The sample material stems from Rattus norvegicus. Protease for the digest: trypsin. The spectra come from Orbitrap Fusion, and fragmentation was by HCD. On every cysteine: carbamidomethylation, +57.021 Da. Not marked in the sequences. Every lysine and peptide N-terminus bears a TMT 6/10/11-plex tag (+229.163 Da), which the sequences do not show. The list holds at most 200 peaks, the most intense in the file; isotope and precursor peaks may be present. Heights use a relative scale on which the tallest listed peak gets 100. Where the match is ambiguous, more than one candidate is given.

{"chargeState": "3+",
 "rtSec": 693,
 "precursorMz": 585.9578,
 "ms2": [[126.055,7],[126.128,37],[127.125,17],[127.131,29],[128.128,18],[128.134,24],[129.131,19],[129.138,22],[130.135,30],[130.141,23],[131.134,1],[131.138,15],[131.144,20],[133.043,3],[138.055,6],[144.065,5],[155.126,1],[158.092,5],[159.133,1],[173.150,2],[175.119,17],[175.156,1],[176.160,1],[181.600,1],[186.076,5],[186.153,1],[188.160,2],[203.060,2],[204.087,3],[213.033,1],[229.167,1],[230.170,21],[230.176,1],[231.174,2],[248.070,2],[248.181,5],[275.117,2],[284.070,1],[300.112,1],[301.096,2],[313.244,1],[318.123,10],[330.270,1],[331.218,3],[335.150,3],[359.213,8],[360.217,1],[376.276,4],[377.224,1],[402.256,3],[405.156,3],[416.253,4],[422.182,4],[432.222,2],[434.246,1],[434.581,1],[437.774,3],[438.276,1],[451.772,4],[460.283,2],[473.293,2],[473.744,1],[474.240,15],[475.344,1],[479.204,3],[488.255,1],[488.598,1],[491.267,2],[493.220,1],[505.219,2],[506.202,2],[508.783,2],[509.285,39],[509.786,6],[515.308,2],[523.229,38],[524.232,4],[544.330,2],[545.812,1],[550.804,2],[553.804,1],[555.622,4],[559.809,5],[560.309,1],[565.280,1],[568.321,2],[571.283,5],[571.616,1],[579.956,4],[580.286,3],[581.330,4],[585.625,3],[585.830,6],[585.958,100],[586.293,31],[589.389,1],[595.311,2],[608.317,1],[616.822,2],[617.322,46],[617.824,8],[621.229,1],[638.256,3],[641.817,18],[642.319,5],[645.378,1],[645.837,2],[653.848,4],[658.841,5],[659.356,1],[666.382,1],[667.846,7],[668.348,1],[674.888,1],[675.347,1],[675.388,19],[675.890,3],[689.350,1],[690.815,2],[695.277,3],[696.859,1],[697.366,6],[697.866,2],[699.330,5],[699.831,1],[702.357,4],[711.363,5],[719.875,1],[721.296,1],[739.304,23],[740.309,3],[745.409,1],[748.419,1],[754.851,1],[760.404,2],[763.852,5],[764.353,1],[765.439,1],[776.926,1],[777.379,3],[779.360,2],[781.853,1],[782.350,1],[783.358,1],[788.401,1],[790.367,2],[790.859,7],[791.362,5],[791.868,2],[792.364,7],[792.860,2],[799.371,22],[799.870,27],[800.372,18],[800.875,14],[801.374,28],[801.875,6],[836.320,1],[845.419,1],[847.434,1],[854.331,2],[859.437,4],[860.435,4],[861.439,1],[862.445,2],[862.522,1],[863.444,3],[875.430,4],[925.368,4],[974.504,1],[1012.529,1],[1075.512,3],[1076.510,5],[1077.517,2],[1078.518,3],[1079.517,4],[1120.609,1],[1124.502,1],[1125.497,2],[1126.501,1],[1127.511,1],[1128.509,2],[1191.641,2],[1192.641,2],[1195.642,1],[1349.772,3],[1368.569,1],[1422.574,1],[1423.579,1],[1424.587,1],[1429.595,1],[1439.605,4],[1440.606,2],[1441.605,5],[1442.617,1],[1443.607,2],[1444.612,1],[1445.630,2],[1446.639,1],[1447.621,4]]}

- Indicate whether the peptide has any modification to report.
  No modification to report.

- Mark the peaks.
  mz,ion
175.119,y1
335.150,y2
422.182,y3
523.229,y4
638.256,y5
739.304,y6
854.331,y7
925.368,y8
641.817,y9 2+
699.330,y10 2+
359.213,b1
474.240,b2
416.253,b3 2+
451.772,b4 2+
509.285,b5 2+
559.809,b6 2+
617.322,b7 2+
667.846,b8 2+
711.363,b9 2+
158.092,y1-NH3
318.123,y2-NH3
405.156,y3-NH3
505.219,y4-H2O
506.202,y4-NH3
621.229,y5-NH3
721.296,y6-H2O
836.320,y7-H2O
690.815,y10-NH3 2+
550.804,b6-H2O 2+
608.317,b7-H2O 2+
658.841,b8-H2O 2+
702.357,b9-H2O 2+
331.218,a1
579.956,precursor-H2O 3+
585.958,precursor 3+
248.070,internal SC
473.293,internal DK
544.330,internal DKA
645.378,internal KADT
659.356,internal DKAD
133.043,Imm-C(cam)
230.170,cleaved tag
126.128,reporter
127.125,reporter
127.131,reporter
128.128,reporter
128.134,reporter
129.131,reporter
129.138,reporter
130.135,reporter
130.141,reporter
131.134,reporter
131.138,reporter
131.144,reporter
231.174,cleaved tag iso1
360.217,b1 iso1
509.786,b5 2+ iso1
524.232,y4 iso1
560.309,b6 2+ iso1
580.286,precursor-H2O 3+ iso1
586.293,precursor 3+ iso1
617.824,b7 2+ iso1
642.319,y9 2+ iso1
668.348,b8 2+ iso1
699.831,y10 2+ iso1
740.309,y6 iso1

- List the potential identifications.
  EDKADTDTSCR
Est. probability: 99%
Other candidates: none

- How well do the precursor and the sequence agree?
  With a calculated m/z of 585.9576, the error comes to +0.3 ppm.